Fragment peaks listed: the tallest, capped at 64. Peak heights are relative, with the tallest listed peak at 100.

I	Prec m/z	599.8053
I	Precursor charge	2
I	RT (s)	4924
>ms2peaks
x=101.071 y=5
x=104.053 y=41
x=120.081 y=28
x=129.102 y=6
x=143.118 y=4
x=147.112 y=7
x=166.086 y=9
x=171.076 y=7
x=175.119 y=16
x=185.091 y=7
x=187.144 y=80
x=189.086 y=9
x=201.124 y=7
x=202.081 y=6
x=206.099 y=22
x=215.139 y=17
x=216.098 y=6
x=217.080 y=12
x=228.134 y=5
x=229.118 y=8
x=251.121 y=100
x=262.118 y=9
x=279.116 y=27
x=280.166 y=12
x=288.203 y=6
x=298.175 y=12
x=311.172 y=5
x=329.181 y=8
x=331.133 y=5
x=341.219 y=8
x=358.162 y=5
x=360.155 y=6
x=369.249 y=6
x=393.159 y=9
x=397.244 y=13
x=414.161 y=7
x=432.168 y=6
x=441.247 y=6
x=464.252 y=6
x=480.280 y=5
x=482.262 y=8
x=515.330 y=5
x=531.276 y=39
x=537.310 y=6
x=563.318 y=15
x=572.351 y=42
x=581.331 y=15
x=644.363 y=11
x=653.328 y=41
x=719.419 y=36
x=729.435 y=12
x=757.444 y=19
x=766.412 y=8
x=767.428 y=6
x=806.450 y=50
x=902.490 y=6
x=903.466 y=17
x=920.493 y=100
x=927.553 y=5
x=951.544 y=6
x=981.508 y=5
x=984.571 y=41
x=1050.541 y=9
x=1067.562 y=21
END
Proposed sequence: MFNSFGNILR
Probability correct: 99%
PTMs: none | Calculated mass: 1197.5965 Da | Error: -0.3 ppm | Intensity explained: 50% | Backbone bonds with an ion: 8 of 9 | From protein: Chorismate synthase (aroC, A0A6N2RBV6) | Position in protein: 1-10 | Residues the ladder does not order: N7-I8
Annotated peaks:
y1	175.119
y2	288.203
y4	515.330
y5	572.351
y6	719.419
y7	806.450
y8	920.493
y9	1067.562
b2	279.116
b3	393.159
y8-H2O	902.490
y8-NH3	903.466
y9-NH3	1050.541
a2	251.121
int(NS)	202.081
int(NI)	228.134
int(FN)	262.118
int(NIL)	341.219
immonium M	104.053
immonium F	120.081
Likely also present: TIGGIIIPDTAK, 2+, precursor 599.85. Ions: y1 147.112, b2 215.139, b4 329.181, y5 531.276, y6 644.363, y7 757.444, y9 927.553, y10 984.571

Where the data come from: The protease here was trypsin. Run on Orbitrap Exploris 480, fragmented with HCD.